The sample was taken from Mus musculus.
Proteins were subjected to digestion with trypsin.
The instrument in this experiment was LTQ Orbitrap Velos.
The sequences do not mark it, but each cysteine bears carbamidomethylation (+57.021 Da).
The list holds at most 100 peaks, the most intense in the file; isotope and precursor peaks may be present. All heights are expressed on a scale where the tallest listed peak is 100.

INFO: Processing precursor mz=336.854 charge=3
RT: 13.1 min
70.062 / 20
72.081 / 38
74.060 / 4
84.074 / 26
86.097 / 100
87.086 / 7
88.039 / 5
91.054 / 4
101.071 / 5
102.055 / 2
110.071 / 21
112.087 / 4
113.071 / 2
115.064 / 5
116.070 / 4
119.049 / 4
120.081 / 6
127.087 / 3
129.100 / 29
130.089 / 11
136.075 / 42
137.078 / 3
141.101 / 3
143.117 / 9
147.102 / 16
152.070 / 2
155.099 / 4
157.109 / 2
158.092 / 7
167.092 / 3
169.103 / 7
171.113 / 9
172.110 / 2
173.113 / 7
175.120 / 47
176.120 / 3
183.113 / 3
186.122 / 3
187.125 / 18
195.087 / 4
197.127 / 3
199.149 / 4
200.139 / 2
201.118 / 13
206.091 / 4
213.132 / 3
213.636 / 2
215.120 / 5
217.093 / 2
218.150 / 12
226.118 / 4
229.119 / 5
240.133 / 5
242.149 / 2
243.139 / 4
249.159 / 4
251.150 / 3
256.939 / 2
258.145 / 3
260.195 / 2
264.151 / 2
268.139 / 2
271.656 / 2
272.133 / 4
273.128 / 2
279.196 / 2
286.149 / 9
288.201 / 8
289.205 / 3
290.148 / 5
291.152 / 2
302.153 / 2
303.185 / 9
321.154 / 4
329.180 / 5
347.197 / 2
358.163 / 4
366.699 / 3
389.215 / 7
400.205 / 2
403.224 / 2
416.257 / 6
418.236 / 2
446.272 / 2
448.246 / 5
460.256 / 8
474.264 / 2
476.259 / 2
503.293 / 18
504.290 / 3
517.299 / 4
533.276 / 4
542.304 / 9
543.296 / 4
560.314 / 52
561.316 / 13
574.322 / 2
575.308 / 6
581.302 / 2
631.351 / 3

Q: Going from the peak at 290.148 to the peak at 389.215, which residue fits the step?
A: That is a gap of 99.067, so it matches valine (V) (residue mass 99.068).

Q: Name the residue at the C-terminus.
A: The residue is arginine (R).

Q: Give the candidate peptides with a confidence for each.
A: YLTNKVDR
Probability correct: 99%

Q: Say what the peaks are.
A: {"175.120": "y1", "290.148": "y2", "389.215": "y3", "517.299": "y4", "631.351": "y5", "366.699": "y6 2+", "157.109": "y1-H2O", "158.092": "y1-NH3", "272.133": "y2-H2O", "249.159": "a2", "329.180": "LTN internal", "72.081": "Imm-V", "74.060": "Imm-T", "86.097": "Imm-L/I", "88.039": "Imm-D", "112.087": "Imm-R-NH3", "136.075": "Imm-Y", "137.078": "Imm-Y iso1", "291.152": "y2 iso1"}

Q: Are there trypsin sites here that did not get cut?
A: Missed cleavage count: 1; located after K5.

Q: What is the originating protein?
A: Phosphoribosylformylglycinamidine synthase (Pfas, Q5SUR0), residues 678 to 685.